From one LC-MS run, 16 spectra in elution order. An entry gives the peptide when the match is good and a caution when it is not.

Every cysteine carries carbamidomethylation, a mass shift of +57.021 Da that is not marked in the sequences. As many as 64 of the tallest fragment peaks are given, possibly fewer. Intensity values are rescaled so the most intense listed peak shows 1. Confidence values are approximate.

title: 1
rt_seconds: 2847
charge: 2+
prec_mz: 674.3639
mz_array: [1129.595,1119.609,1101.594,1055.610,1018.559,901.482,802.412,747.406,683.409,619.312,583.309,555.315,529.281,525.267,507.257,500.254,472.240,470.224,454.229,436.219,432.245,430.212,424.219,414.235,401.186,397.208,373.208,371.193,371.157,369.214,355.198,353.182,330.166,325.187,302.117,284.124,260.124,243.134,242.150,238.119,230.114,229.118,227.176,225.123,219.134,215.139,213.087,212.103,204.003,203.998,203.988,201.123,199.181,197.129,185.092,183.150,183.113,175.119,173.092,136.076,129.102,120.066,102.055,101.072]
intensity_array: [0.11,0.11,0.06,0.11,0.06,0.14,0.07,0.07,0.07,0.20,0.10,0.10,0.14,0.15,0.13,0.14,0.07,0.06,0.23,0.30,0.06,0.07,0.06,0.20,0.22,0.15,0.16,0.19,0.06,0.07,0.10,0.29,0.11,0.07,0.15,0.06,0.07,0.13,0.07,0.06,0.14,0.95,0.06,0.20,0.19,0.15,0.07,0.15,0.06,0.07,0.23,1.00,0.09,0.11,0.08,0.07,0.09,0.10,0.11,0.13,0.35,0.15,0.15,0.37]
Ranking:
  VETGTLKP(ox)GMVVT - 65%
  VETGTLKPGM(ox)VVT - 35%
The site of the modification is ambiguous.
Assigned peaks (top candidate): 120.066 is y(1)+; 219.134 is y(2)+; 619.312 is y(6)+; 747.406 is y(7)+; 1018.559 is y(10)+; 1119.609 is y(11)+; 229.118 is b(2)+; 330.166 is b(3)+; 1129.595 is b(11)+; 102.055 is y(1)-H2O+; 1101.594 is y(11)-H2O+; 470.224 is b(5)-H2O+; 583.309 is b(6)-H2O+; 507.257 is b(10)-NH3++; 201.123 is a(2)+; 260.124 is internal TGT; 302.117 is internal P(ox)GM; 373.208 is internal TGTL; 401.186 is internal P(ox)GMV; 430.212 is internal KP(ox)GM; 500.254 is internal P(ox)GMVV

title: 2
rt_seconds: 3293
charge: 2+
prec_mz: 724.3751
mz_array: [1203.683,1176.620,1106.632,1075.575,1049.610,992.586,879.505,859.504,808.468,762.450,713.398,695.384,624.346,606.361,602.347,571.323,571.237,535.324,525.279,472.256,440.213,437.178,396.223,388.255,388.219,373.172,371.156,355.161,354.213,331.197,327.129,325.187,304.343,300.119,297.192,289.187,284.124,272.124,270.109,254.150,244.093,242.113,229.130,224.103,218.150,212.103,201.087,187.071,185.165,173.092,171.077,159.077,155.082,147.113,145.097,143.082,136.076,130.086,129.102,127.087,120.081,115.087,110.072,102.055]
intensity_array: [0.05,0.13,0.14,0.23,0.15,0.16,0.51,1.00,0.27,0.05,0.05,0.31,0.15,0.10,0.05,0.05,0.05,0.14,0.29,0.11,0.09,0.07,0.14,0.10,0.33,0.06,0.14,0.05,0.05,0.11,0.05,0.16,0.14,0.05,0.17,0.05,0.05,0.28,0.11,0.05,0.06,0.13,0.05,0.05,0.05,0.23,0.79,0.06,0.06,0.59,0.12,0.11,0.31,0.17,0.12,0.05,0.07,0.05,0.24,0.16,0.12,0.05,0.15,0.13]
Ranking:
  AEATSEPGVAFVAAK - 99%
Bonds covered: 11 of 14
Assigned peaks: 147.113 is y(1)+; 218.150 is y(2)+; 289.187 is y(3)+; 388.255 is y(4)+; 535.324 is y(5)+; 606.361 is y(6)+; 762.450 is y(8)+; 859.504 is y(9)+; 1075.575 is y(11)+; 1176.620 is y(12)+; 201.087 is b(2)+; 272.124 is b(3)+; 373.172 is b(4)+; 129.102 is y(1)-H2O+; 130.086 is y(1)-NH3+; 355.161 is b(4)-H2O+; 571.237 is b(6)-H2O+; 173.092 is a(2)+; 115.087 is internal AA-CO; 127.087 is internal PG-CO; 143.082 is internal AA; 155.082 is internal PG; 254.150 is internal PGV; 284.124 is internal EPG; 325.187 is internal PGVA; 371.156 is internal SEPG; 472.256 is internal PGVAF; 571.323 is internal PGVAFV; 102.055 is E immonium; 120.081 is F immonium

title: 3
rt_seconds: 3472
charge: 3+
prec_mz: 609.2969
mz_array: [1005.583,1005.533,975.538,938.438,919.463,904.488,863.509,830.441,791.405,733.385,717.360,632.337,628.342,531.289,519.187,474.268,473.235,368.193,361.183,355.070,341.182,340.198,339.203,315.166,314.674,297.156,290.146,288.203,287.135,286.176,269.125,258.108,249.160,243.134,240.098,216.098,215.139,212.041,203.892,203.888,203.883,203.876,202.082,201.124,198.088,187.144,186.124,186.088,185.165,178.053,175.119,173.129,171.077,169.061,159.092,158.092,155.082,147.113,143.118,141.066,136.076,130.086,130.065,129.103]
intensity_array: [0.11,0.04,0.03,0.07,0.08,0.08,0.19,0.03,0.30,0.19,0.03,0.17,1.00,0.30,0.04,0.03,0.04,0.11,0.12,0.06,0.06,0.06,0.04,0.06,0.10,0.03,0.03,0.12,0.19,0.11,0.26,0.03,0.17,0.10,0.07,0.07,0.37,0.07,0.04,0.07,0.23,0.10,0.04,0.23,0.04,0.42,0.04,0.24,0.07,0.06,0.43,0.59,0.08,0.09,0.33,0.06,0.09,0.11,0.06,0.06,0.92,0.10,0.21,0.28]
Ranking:
  ANTVLSGGSTM(ox)YPGIADR - 99%
Bonds covered: 10 of 17
Assigned peaks: 175.119 is y(1)+; 290.146 is y(2)+; 361.183 is y(3)+; 474.268 is y(4)+; 531.289 is y(5)+; 628.342 is y(6)+; 314.674 is y(6)++; 791.405 is y(7)+; 938.438 is y(8)+; 186.088 is b(2)+; 287.135 is b(3)+; 169.061 is b(2)-NH3+; 269.125 is b(3)-H2O+; 368.193 is b(4)-H2O+; 158.092 is a(2)+; 155.082 is internal PG; 173.129 is internal TV-CO; 198.088 is internal NT-H2O; 201.124 is internal TV; 202.082 is internal SGG; 216.098 is internal NT; 297.156 is internal NTV-H2O; 315.166 is internal NTV; 339.203 is internal PGIA; 136.076 is Y immonium

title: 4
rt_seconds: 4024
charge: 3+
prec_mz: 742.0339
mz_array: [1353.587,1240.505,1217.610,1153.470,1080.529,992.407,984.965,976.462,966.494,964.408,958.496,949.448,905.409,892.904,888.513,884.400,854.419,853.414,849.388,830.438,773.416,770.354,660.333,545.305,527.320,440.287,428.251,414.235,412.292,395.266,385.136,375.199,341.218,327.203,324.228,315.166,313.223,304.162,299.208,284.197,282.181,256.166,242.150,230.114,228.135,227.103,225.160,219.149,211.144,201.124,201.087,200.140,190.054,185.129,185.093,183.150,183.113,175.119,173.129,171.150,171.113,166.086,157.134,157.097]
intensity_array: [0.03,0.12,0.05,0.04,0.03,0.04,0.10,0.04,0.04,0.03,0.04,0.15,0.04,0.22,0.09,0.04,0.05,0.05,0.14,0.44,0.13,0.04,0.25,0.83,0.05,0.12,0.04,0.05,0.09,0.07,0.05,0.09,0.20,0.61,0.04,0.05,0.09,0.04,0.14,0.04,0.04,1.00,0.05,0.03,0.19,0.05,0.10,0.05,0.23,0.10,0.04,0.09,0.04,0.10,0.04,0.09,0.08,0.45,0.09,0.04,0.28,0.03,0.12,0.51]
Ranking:
  GVVSLAGTNGEGTTQGLDGLAER with a sodium ion in place of a proton (+21.982 Da) (unlocalised) - 90%
Assigned peaks: 175.119 is y(1)+; 304.162 is y(2)+; 375.199 is y(3)+; 545.305 is y(5)+; 660.333 is y(6)+; 773.416 is y(7)+; 830.438 is y(8)+; 958.496 is y(9)+; 1217.610 is y(12)+; 770.354 is y(15)++; 849.388 is y(17)++; 984.965 is y(20)++; 157.097 is b(2)+; 256.166 is b(3)+; 527.320 is b(6)+; 976.462 is y(20)-NH3++; 157.134 is internal LA-CO; 171.113 is internal GL; 173.129 is internal SL-CO; 183.113 is internal SL-H2O; 185.129 is internal LA; 201.087 is internal AE; 201.124 is internal SL; 230.114 is internal TQ; 242.150 is internal LAG

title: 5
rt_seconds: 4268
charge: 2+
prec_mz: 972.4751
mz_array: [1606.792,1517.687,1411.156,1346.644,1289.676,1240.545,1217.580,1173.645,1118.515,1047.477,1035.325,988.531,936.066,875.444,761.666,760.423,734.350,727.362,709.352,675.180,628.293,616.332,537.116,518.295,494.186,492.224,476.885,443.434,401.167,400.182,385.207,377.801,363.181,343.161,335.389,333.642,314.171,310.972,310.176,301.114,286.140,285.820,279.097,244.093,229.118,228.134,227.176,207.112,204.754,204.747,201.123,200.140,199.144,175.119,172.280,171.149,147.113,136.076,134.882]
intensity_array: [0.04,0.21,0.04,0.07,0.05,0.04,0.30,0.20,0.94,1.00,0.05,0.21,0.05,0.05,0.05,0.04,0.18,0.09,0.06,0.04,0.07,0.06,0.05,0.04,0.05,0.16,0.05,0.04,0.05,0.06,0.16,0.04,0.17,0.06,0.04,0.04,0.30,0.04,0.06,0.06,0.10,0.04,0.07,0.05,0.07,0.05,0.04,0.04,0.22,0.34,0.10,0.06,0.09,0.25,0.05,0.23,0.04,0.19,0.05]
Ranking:
  VVDLGDQVAPTDIEEGMR - 99%
Bonds covered: 10 of 17
Assigned peaks: 175.119 is y(1)+; 363.181 is y(3)+; 492.224 is y(4)+; 734.350 is y(6)+; 1047.477 is y(9)+; 1118.515 is y(10)+; 1217.580 is y(11)+; 1517.687 is y(14)+; 199.144 is b(2)+; 314.171 is b(3)+; 727.362 is b(7)+; 709.352 is b(7)-H2O+; 171.149 is a(2)+; 200.140 is internal QV-CO; 201.123 is internal DL-CO; 228.134 is internal QV; 229.118 is internal DL; 244.093 is internal DQ; 286.140 is internal DLG; 301.114 is internal GDQ; 343.161 is internal DQV; 385.207 is internal VDLG; 400.182 is internal GDQV; 401.167 is internal DLGD

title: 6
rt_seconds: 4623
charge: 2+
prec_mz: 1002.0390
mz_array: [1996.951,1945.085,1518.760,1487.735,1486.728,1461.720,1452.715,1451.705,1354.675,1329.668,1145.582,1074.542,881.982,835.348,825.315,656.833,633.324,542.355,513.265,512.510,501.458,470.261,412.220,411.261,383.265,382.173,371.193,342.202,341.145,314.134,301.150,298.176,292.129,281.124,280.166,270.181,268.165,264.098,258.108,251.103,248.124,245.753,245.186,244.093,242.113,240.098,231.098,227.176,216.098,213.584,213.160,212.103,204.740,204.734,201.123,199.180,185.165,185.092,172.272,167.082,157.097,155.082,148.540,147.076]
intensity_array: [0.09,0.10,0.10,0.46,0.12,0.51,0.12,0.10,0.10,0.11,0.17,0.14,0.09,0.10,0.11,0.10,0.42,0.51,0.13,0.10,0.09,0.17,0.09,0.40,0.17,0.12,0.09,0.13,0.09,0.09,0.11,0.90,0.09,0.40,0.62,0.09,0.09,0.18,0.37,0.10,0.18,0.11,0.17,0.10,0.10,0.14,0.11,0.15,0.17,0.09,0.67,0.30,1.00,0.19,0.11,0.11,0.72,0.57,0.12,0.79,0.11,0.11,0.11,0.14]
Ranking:
  VIEQYKPTDATTNPSLLL - 90%
Bonds covered: 8 of 17
Assigned peaks: 245.186 is y(2)+; 542.355 is y(5)+; 213.160 is b(2)+; 342.202 is b(3)+; 470.261 is b(4)+; 633.324 is b(5)+; 1074.542 is b(9)+; 1145.582 is b(10)+; 1461.720 is b(13)+; 227.176 is y(2)-H2O+; 1329.668 is b(12)-H2O+; 185.165 is a(2)+; 280.166 is internal PSL-H2O; 298.176 is internal PSL; 314.134 is internal PTD; 371.193 is internal IEQ; 411.261 is internal PSLL; 412.220 is internal NPSL

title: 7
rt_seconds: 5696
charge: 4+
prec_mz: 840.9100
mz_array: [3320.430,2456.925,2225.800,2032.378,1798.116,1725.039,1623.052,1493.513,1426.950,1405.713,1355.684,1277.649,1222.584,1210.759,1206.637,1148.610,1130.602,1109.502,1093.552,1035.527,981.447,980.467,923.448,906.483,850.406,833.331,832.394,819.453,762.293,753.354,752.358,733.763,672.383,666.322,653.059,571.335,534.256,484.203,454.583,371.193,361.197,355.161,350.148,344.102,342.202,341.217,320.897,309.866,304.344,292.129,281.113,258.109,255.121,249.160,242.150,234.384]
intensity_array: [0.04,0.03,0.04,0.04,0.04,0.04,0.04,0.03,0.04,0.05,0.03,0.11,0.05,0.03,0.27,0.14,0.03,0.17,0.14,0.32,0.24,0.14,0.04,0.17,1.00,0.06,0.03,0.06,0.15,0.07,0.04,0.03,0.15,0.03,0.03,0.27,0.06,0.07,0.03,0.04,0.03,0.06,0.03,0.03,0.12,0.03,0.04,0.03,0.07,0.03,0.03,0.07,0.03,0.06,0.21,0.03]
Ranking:
  LLDIDSEHLGIPEQEYDAVIQMPSSEFQR with an M+1 precursor - 90%
Bonds covered: 10 of 28
Assigned peaks: 666.322 is y(5)+; 753.354 is y(6)+; 850.406 is y(7)+; 981.447 is y(8)+; 1109.502 is y(9)+; 1222.584 is y(10)+; 342.202 is b(3)+; 923.448 is b(8)+; 1093.552 is b(10)+; 1206.637 is b(11)+; 832.394 is y(7)-H2O+; 242.150 is internal IQ; 258.109 is internal EQ; 341.217 is internal VIQ; 355.161 is internal PEQ; 484.203 is internal PEQE; 762.293 is internal PEQEYD

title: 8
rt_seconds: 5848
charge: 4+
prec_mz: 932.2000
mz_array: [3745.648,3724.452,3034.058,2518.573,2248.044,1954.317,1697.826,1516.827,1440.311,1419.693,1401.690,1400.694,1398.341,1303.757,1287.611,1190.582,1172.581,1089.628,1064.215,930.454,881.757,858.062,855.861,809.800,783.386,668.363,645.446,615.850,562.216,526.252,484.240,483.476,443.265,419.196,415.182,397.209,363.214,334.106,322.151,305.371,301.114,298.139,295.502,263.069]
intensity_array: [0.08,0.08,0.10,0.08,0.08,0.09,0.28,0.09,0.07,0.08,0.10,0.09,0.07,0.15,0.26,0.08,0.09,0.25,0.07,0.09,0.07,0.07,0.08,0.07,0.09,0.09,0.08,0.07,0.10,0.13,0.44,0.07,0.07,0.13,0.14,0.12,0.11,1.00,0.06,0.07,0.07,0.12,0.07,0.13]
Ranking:
  AM(ox)DLDALNN(deam)SHPIEVPVGHPAEIDEIFDAISYSK with an M+1 precursor - 45%
  AM(ox)DLDALN(deam)NSHPIEVPVGHPAEIDEIFDAISYSK with an M+1 precursor - 45%
Assigned peaks (top candidate): 397.209 is y(3)+; 484.240 is y(4)+; 668.363 is y(6)+; 783.386 is y(7)+; 930.454 is y(8)+; 1172.581 is y(10)+; 1287.611 is y(11)+; 1400.694 is y(12)+; 1697.826 is y(15)+; 334.106 is b(3)+; 562.216 is b(5)+; 263.069 is internal M(ox)D; 298.139 is internal PAE; 322.151 is internal SHP; 415.182 is internal DLDA; 526.252 is internal PAEID; 1401.690 is y(12)+ M+1

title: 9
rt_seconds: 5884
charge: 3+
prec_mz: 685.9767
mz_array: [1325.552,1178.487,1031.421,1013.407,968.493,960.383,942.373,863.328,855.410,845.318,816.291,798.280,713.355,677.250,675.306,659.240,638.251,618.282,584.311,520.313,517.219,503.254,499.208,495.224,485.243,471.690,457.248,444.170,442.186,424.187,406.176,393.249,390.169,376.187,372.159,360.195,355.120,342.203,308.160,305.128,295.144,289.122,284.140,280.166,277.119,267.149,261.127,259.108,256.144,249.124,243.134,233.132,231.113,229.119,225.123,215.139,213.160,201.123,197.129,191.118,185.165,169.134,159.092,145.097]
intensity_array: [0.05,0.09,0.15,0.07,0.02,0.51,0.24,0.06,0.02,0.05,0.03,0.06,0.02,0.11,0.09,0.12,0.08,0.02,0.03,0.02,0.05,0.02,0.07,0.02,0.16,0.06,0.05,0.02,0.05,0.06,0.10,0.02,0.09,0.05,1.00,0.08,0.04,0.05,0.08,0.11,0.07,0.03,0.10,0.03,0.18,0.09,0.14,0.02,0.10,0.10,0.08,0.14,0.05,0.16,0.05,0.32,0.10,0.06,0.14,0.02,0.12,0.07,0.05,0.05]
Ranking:
  EIM(ox)LVEFFAPWCGH(ox)CK - 70%
Assigned peaks: 517.219 is y(4)+; 677.250 is y(5)+; 863.328 is y(6)+; 960.383 is y(7)+; 1031.421 is y(8)+; 1178.487 is y(9)+; 1325.552 is y(10)+; 243.134 is b(2)+; 390.169 is b(3)+; 503.254 is b(4)+; 442.186 is y(3)-H2O+; 499.208 is y(4)-H2O+; 225.123 is b(2)-H2O+; 372.159 is b(3)-H2O+; 485.243 is b(4)-H2O+; 584.311 is b(5)-H2O+; 713.355 is b(6)-H2O+; 215.139 is a(2)+; 185.165 is internal LV-CO; 201.123 is internal VE-CO; 213.160 is internal LV; 229.119 is internal VE; 233.132 is internal IM(ox)-CO; 249.124 is internal EF-CO; 256.144 is internal PW-CO; 259.108 is internal EF-H2O; 261.127 is internal IM(ox); 267.149 is internal FF-CO; 277.119 is internal EF; 284.140 is internal PW; 295.144 is internal FF; 342.203 is internal LVE; 360.195 is internal M(ox)LV; 376.187 is internal VEF; 406.176 is internal EFF-H2O; 424.187 is internal EFF; 444.170 is internal PWC; 495.224 is internal EFFA; 159.092 is W immonium

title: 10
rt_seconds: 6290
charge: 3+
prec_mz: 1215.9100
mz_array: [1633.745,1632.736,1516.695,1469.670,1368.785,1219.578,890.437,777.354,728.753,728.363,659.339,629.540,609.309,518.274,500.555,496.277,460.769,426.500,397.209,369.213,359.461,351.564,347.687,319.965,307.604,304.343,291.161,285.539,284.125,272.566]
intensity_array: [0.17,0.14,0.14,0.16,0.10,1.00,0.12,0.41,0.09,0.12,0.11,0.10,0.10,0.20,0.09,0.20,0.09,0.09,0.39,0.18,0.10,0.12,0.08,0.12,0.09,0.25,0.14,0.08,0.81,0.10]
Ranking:
  YVSMGVLSDGSSYGIPEGIVYSYPMTIGSDGQWK with an M+2 precursor - 60%
Assigned peaks: 518.274 is y(4)+; 777.354 is y(7)+; 890.437 is y(8)+; 1219.578 is y(11)+; 1469.670 is y(13)+; 1632.736 is y(14)+; 1516.695 is b(15)+; 284.125 is internal PEG; 397.209 is internal GIPE; 496.277 is internal PEGIV; 659.339 is internal PEGIVY; 1633.745 is y(14)+ M+1

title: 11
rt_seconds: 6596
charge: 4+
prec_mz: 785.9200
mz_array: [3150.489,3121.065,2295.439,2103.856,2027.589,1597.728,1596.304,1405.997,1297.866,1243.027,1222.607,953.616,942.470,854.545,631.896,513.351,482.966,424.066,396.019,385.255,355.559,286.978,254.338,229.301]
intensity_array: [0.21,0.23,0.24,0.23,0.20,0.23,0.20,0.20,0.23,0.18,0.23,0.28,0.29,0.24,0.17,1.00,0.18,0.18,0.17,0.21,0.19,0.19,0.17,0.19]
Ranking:
  AMANALLEAGYSLVSGGTDN(deam)HLVLLDLRPK with an M+1 precursor - 35%
  AMAN(deam)ALLEAGYSLVSGGTDNHLVLLDLRPK with an M+1 precursor - 15%
  AMANALLEAGYSLVSGGTDNHLVLLDLRPK with an M+2 precursor - 10%
A deamidated peptide is hard to tell from a heavier isotope of the unmodified one.
Assigned peaks (top candidate): 513.351 is y(4)+; 854.545 is y(7)+; 953.616 is y(8)+; 942.470 is b(10)+

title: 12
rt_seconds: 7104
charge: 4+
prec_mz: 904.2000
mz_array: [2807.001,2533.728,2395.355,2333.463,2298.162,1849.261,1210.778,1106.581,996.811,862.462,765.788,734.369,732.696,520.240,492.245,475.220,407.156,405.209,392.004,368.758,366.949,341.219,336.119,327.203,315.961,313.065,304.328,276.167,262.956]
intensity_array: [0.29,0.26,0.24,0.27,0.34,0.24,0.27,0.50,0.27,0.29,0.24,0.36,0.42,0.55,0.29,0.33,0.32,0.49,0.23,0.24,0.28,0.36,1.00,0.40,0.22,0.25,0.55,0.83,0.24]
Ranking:
  GYDALLNIVLDNTTEYLRDPDDPFKLTDETR with an M+1 precursor - 90%
Bonds covered: 8 of 30
Assigned peaks: 276.167 is y(2)+; 405.209 is y(3)+; 734.369 is y(6)+; 862.462 is y(7)+; 1106.581 is y(9)+; 336.119 is b(3)+; 407.156 is b(4)+; 520.240 is b(5)+; 492.245 is a(5)+; 327.203 is internal NIV; 341.219 is internal LLN

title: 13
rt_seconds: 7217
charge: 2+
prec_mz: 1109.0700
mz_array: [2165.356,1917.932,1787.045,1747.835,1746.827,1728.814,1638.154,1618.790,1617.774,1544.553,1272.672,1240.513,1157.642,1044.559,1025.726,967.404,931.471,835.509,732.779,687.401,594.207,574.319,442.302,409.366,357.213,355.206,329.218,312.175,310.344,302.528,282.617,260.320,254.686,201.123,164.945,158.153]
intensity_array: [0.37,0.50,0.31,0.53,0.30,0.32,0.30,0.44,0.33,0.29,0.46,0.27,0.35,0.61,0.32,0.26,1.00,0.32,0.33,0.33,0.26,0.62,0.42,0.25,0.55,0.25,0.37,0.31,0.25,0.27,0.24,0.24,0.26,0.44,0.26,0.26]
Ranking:
  LSVGLEDTEDLIEDLDQALK with an M+1 precursor - 99%
Bonds covered: 10 of 19
Assigned peaks: 574.319 is y(5)+; 687.401 is y(6)+; 931.471 is y(8)+; 1044.559 is y(9)+; 1157.642 is y(10)+; 1272.672 is y(11)+; 1617.774 is y(14)+; 1746.827 is y(15)+; 201.123 is b(2)+; 357.213 is b(4)+; 1728.814 is y(15)-H2O+; 329.218 is a(4)+; 1618.790 is y(14)+ M+1; 1747.835 is y(15)+ M+1

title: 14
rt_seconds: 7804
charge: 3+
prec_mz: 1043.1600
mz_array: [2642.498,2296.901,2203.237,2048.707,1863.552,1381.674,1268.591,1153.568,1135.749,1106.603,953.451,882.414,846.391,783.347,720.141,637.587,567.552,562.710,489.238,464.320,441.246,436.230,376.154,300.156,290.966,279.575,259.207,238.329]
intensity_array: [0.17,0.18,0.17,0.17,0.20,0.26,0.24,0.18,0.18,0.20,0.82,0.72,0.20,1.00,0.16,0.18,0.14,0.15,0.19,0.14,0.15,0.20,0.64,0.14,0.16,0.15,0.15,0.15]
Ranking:
  M(ox)DLIDLEDEQIDAEVLDSLAVSMENFR with an M+1 precursor - 90%
Bonds covered: 10 of 26
Assigned peaks: 436.230 is y(3)+; 783.347 is y(6)+; 882.414 is y(7)+; 953.451 is y(8)+; 1153.568 is y(10)+; 1268.591 is y(11)+; 1381.674 is y(12)+; 376.154 is b(3)+; 489.238 is b(4)+; 846.391 is b(7)+; 300.156 is internal IDA

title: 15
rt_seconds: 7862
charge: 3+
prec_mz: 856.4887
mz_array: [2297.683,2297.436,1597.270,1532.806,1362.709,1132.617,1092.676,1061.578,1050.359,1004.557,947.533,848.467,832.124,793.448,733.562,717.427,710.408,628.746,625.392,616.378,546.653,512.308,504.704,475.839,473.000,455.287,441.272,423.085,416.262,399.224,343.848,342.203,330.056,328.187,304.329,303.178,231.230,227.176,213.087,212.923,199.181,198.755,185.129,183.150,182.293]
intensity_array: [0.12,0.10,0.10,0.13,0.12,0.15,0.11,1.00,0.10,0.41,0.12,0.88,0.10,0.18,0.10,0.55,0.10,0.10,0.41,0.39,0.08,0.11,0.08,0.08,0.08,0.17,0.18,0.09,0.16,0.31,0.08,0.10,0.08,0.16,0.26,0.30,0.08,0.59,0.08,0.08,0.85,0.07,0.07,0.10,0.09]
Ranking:
  LLLDVAPLSLGIETAGGVMTSLIQR - 99%
Bonds covered: 15 of 24
Assigned peaks: 303.178 is y(2)+; 416.262 is y(3)+; 616.378 is y(5)+; 717.427 is y(6)+; 848.467 is y(7)+; 947.533 is y(8)+; 1004.557 is y(9)+; 1061.578 is y(10)+; 1132.617 is y(11)+; 1362.709 is y(13)+; 1532.806 is y(15)+; 227.176 is b(2)+; 455.287 is b(4)+; 625.392 is b(6)+; 1092.676 is b(11)+; 199.181 is a(2)+; 328.187 is internal LDV; 342.203 is internal LLD; 399.224 is internal LDVA; 441.272 is internal LLDV

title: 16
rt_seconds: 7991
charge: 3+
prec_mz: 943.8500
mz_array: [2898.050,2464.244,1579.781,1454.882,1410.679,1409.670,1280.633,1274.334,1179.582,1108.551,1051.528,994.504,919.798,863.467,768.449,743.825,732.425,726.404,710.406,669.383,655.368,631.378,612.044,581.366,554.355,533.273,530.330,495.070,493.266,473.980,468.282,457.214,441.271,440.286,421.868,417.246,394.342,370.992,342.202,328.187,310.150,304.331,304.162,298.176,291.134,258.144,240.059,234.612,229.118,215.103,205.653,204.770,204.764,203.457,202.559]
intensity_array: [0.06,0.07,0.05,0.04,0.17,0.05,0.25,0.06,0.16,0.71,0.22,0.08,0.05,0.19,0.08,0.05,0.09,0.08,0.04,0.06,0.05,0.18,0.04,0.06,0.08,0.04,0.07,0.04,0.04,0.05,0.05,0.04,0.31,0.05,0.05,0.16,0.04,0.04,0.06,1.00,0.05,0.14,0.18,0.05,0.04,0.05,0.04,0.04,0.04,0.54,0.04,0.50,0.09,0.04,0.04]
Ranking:
  DVLLLDVAPLSLGIETAGGMMTTLIER with an M+1 precursor - 90%
Bonds covered: 19 of 26
Assigned peaks: 304.162 is y(2)+; 417.246 is y(3)+; 530.330 is y(4)+; 631.378 is y(5)+; 732.425 is y(6)+; 863.467 is y(7)+; 994.504 is y(8)+; 1051.528 is y(9)+; 1108.551 is y(10)+; 1179.582 is y(11)+; 1280.633 is y(12)+; 1409.670 is y(13)+; 1579.781 is y(15)+; 215.103 is b(2)+; 328.187 is b(3)+; 441.271 is b(4)+; 554.355 is b(5)+; 669.383 is b(6)+; 768.449 is b(7)+; 229.118 is internal LD; 258.144 is internal SLG; 298.176 is internal PLS; 342.202 is internal LLD; 468.282 is internal PLSLG; 581.366 is internal PLSLGI; 1410.679 is y(13)+ M+1

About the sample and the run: Protein cleavage by trypsin. Acquisition instrument: Q Exactive.